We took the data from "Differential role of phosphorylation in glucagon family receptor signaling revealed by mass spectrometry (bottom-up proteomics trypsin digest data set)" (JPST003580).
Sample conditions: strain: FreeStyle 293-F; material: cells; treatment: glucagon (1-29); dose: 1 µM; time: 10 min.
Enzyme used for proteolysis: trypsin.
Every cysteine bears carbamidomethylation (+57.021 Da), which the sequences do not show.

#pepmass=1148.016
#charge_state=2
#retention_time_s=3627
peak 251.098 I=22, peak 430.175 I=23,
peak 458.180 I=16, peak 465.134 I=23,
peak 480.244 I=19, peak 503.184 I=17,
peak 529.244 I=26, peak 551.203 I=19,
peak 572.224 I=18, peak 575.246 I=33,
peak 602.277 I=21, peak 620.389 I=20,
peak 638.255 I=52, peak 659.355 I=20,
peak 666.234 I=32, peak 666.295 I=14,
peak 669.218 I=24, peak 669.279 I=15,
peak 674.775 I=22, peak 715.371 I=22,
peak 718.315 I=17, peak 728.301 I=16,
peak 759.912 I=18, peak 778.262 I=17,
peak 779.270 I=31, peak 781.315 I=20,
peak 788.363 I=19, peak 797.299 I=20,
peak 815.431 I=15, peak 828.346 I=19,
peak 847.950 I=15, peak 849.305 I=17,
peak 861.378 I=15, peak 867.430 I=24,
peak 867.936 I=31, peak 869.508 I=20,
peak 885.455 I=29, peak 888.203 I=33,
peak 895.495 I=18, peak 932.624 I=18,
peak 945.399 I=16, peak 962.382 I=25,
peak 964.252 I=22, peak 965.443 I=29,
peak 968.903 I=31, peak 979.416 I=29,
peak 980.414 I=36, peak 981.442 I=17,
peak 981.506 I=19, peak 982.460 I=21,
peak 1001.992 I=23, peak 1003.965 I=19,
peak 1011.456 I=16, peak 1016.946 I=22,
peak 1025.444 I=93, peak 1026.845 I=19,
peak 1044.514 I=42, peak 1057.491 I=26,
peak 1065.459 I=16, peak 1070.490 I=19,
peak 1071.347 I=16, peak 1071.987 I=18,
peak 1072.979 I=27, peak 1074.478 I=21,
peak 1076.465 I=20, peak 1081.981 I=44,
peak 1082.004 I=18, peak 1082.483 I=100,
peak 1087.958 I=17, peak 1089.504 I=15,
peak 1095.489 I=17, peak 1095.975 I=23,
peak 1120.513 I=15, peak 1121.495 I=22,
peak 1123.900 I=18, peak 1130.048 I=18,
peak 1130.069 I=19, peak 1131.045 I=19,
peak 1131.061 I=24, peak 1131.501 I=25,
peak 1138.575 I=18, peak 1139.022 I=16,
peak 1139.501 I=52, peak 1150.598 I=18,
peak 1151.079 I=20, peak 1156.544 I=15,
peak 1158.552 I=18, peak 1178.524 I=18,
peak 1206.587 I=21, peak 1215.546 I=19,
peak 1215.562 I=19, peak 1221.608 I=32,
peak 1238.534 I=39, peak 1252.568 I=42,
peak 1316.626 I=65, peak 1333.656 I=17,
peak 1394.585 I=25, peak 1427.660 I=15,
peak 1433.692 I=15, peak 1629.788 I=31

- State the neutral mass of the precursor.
  Applying (m/z − 1.00728) × 2 yields 2294.017 Da.

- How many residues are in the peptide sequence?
  The peptide has 20 residues.

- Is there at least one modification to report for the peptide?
  Negative.

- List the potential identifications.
  1. YSDNWEAITGTGDPEHYLIN	99%

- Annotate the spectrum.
  659.355 [y5], 885.455 [y7], 1057.491 [y9], 1158.552 [y10], 1215.562 [y11], 1316.626 [y12], 1629.788 [y15], 965.443 [y17^2], 251.098 [b2], 979.416 [b8], 1238.534 [b11], 968.903 [b17^2], 1025.444 [b18^2], 1081.981 [b19^2], 867.430 [y7-H2O], 982.460 [y8-H2O], 778.262 [b6-NH3], 849.305 [b7-NH3], 962.382 [b8-NH3], 1016.946 [b18-NH3^2], 1072.979 [b19-H2O^2], 1139.022 [p-H2O^2], 1139.501 [p-NH3^2], 430.175 [internal NWE], 980.414 [b8 iso1], 1082.483 [b19^2 iso1]

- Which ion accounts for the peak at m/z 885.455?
  m/z 885.455 is assigned as y7, that is, the last 7 residues (PEHYLIN), charge 1+.

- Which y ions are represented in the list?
  y5, y7, y9, y10, y11, y12, y15 and y17.

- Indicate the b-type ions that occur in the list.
  b2, b8, b11, b17, b18 and b19.

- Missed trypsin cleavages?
  The peptide contains none.